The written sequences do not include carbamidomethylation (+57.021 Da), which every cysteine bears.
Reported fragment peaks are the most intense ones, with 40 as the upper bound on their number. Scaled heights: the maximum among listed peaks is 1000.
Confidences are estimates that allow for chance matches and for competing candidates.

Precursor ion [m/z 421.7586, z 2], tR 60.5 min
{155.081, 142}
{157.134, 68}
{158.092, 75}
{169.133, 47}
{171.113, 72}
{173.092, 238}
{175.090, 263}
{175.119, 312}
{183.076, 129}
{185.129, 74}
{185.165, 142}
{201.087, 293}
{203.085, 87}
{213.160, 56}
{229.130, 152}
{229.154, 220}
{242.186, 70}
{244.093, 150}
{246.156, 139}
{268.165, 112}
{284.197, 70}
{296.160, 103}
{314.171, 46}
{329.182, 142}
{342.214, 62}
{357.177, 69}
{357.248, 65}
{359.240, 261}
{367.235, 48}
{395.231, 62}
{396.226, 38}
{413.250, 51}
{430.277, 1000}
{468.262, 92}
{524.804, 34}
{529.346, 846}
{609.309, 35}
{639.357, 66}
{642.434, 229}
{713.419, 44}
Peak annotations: 175.12 [y1+ +R], 246.16 [y2+ +A], 359.24 [y3+ +L], 430.28 [y4+ +A], 529.35 [y5+ +V], 642.43 [y6+ +I], 201.09 [b2+ +EA], 314.17 [b3+ +I], 158.09 [y1-NH3+], 229.13 [y2-NH3+], 342.21 [y3-NH3+], 183.08 [b2-H2O+], 296.16 [b3-H2O+], 395.23 [b4-H2O+], 173.09 [a2+], 157.13 [internal AI-CO], 171.11 [internal VA], 185.13 [internal AI], 185.17 [internal IV-CO], 213.16 [internal IV], 284.20 [internal AIV]
Assignment: EAIVALAR - confident
Elemental formula: C37H67N11O11 | Calculated monoisotopic mass: 841.5022 Da | Bond coverage: 6 of 7 | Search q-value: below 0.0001 | Protein: Pyruvate ferredoxin/flavodoxin oxidoreductase family protein (SPO1873, Q5LS95) | Location: 1090-1097 | Organism: Ruegeria pomeroyi | Precursor neutral mass: 841.503 Da | Order not fixed by the main ion series: E1-A2

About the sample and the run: Species listed for the study: Alteromonas macleodii and Ruegeria pomeroyi DSS-3. The sample was digested using trypsin. The peptides were measured on Orbitrap Fusion.